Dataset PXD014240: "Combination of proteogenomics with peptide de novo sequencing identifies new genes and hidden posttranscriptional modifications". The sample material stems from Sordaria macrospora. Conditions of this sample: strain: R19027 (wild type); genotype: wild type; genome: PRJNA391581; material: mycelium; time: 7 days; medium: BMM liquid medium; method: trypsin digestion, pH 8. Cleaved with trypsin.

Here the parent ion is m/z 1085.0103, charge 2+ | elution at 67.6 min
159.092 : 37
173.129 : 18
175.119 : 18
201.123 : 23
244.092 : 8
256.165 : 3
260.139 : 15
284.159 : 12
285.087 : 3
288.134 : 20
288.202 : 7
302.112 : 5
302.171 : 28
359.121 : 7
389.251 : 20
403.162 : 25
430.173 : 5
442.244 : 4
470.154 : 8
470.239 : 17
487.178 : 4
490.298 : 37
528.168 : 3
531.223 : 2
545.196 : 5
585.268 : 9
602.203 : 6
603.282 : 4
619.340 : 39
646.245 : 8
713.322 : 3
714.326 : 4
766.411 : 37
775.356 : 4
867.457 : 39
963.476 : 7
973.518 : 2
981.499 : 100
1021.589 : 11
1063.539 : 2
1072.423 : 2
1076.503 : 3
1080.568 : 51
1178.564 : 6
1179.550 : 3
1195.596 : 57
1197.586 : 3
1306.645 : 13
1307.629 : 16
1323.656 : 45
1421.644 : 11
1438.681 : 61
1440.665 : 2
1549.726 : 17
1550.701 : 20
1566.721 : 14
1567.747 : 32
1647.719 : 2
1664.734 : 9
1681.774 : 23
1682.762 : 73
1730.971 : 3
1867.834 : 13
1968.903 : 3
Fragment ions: 159.092 [W immonium], 173.129 [a2], 175.119 [y1], 201.123 [b2], 244.092 [DQ internal], 260.139 [TW-CO internal], 284.159 [b3-H2O], 288.134 [TW internal], 288.202 [y2], 302.112 [WD internal], 302.171 [b3], 359.121 [DQD internal], 389.251 [y3], 403.162 [TWD internal], 430.173 [WDQ internal], 470.239 [b4-H2O], 487.178 [DQDQ internal], 490.298 [y4], 531.223 [TWDQ internal], 545.196 [WDQD internal], 585.268 [b5-H2O], 603.282 [b5], 619.340 [y5], 713.322 [b6-H2O], 766.411 [y6], 775.356 [y13-NH3^2+], 867.457 [y7], 981.499 [y8], 1063.539 [y9-NH3], 1072.423 [b9-NH3], 1076.503 [precursor-NH3^2+], 1080.568 [y9], 1178.564 [y10-NH3], 1195.596 [y10], 1323.656 [y11], 1421.644 [y12-NH3], 1438.681 [y12], 1549.726 [y13-NH3], 1664.734 [y14-NH3], 1681.774 [y14], 1867.834 [y15], 1968.903 [y16]
Suggested sequence: SLTWDQDQDVNTFETTIR - 99%
Modifications: none | Elemental formula: C93H141N25O35 | Theoretical neutral mass: 2168.0022 Da | Error: +1.8 ppm | Matched intensity: 78% | From protein: alpha-1,2-Mannosidase (SMACR_04842, A0A8S8ZWF8) | Location: 365-382 | Observed mass: 2168.006 Da | Order not shown by the fragments: S1-L2